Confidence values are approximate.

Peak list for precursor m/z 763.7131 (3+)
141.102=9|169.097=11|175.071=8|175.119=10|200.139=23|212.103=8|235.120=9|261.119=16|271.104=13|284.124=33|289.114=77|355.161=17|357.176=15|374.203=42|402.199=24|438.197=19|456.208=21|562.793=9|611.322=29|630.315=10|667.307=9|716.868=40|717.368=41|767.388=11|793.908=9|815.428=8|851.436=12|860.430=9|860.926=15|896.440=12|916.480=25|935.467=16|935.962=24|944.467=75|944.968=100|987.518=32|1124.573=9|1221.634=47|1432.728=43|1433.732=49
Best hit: SSNIPADATPNPHATAEQVAAAR (confidence 0.99)
PTMs: none
Formula: C95H153N31O35
Calculated mass: 2288.1145 Da
Precursor mass error: +1.3 ppm
Matched intensity: 92%
Bonds covered: 12 of 22
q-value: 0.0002
Order not fixed by the main ion series: P5-A6, D7-A8, P10-N11, A16-A22
Ions assigned: 141.102: internal-PA-CO, 169.097: internal-PA, 175.071: b2, 175.119: y1, 212.103: internal-PN, 235.120: internal-PH, 261.119: a3, 271.104: b3-H2O, 284.124: internal-PAD, 289.114: b3, 355.161: internal-PADA, 357.176: internal-EQV, 374.203: a4, 402.199: b4, 456.208: internal-PADAT, 562.793: y11++, 611.322: y12++, 667.307: b7-H2O, 716.868: y14++, 717.368: y14++ isotope, 767.388: y15++, 793.908: y16-H2O++, 815.428: y8, 860.430: y17++, 860.926: y17++ isotope, 916.480: y9, 935.467: y19-H2O++, 935.962: y19-NH3++, 944.467: y19++, 944.968: y19++ isotope, 987.518: y10, 1124.573: y11, 1221.634: y12, 1432.728: y14, 1433.732: y14 isotope

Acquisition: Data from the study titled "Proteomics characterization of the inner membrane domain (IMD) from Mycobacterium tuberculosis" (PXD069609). The sample is from Mycobacterium tuberculosis TBR27. Membrane domains of Mycobacterium tuberculosis were separated by sucrose density gradient into the inner membrane domain (IMD) and the conventional plasma membrane-cell wall fraction (PM-CW). Proteomes were compared in biological triplicates. A separate IP experiment used PyrD-HA to purify IMD vesicles, with wild-type as negative control. Conditions of this sample: material: inner membrane domain fraction; medium: Middlebrook 7H9 with OADC. Digest: trypsin. What were the spectra measured on? Q Exactive.